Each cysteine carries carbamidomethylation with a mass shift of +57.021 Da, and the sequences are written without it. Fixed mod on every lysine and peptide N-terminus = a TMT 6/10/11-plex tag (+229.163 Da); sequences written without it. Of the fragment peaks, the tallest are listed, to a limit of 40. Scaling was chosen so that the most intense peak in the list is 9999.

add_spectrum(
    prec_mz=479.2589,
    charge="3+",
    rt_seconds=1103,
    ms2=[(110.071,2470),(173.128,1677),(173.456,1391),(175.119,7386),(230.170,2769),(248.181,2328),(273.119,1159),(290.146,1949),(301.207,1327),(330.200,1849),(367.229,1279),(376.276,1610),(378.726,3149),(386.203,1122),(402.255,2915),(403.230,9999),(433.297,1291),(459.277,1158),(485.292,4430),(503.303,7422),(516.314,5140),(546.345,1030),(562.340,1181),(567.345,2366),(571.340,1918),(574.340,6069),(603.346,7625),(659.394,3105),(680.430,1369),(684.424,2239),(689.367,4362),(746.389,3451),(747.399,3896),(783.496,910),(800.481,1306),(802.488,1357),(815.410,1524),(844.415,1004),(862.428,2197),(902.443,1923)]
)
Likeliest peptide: ATTADGSSILDR [near certain]
Molecular formula: C56[13C]4H103N16[15N]O23 | Order not fixed by the main ion series: none
Peak assignments:
- y1, 175.119
- intact tag, 230.170
- y2-NH3, 273.119
- y2, 290.146
- b1, 301.207
- y3-NH3, 386.203
- b2, 402.255
- y3, 403.230
- b3-H2O, 485.292
- b3, 503.303
- y4, 516.314
- a4, 546.345
- b4, 574.340
- y5, 603.346
- b5, 689.367
- b6, 746.389
- y7, 747.399
- b7-H2O, 815.410
- y8-H2O, 844.415
- y8, 862.428
- b8-H2O, 902.443

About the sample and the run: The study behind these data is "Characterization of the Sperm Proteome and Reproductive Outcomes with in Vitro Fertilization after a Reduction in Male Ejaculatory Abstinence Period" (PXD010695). Species: Homo sapiens. Experimental condition: material: sperm from semen; clinical group: normal. Cleavage enzyme: trypsin. The peptide ions were fragmented by HCD; the mass spectrometer was Orbitrap Fusion.